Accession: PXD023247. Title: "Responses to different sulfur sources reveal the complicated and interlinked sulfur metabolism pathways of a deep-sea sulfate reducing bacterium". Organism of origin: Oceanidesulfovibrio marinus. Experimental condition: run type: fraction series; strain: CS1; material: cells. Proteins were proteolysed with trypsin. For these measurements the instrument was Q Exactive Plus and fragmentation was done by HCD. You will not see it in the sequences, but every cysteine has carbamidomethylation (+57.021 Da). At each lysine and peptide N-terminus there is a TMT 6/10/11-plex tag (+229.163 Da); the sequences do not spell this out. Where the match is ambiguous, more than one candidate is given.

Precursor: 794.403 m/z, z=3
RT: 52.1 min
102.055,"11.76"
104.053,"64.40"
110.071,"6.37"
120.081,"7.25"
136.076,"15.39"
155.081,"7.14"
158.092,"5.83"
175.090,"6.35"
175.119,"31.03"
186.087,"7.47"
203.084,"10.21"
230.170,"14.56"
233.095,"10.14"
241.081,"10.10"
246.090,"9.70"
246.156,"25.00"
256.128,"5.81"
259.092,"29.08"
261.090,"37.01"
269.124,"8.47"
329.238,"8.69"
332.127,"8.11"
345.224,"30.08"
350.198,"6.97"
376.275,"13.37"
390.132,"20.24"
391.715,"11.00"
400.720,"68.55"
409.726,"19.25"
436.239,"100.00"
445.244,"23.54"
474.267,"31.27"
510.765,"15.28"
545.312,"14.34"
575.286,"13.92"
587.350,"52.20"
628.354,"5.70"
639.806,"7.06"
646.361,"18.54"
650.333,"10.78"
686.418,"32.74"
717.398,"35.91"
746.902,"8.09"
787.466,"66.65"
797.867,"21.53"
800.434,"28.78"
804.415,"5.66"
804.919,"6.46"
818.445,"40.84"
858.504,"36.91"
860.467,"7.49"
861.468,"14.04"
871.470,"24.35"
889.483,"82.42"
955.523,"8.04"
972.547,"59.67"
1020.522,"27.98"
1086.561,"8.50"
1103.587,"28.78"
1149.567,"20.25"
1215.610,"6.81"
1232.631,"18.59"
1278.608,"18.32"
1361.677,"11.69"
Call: VSETATAMEEMNATVLEVAR
Chance of being right: 99%
Other possibilities: none close
Mods: only the fixed ones
Formula: C96[13C]4H170N25[15N]O36S2
Calculated mass: 2380.1817 Da
Share of listed intensity explained: 72%
Bond coverage: 18 of 19
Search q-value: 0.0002
Stretches of unproven order: S2-E3
Marked peaks: {"immonium E": 102.055, "immonium M": 104.053, "y1-NH3": 158.092, "AM-CO internal": 175.090, "y1": 175.119, "NA internal": 186.087, "AM internal": 203.084, "intact tag": 230.170, "ME-CO internal": 233.095, "EE-H2O internal": 241.081, "MN internal": 246.090, "y2": 246.156, "EE internal": 259.092, "ME internal": 261.090, "b1": 329.238, "AME internal": 332.127, "y3": 345.224, "MEE internal": 390.132, "y4": 474.267, "b3": 545.312, "y5": 587.350, "b4-H2O": 628.354, "b4": 646.361, "y6": 686.418, "b5": 717.398, "y7": 787.466, "b6-H2O": 800.434, "b6": 818.445, "y8": 858.504, "b7-H2O": 871.470, "b7": 889.483, "y9-NH3": 955.523, "y9": 972.547, "b8": 1020.522, "y10-NH3": 1086.561, "y10": 1103.587, "b9": 1149.567, "y11-NH3": 1215.610, "y11": 1232.631, "b10": 1278.608, "y12": 1361.677}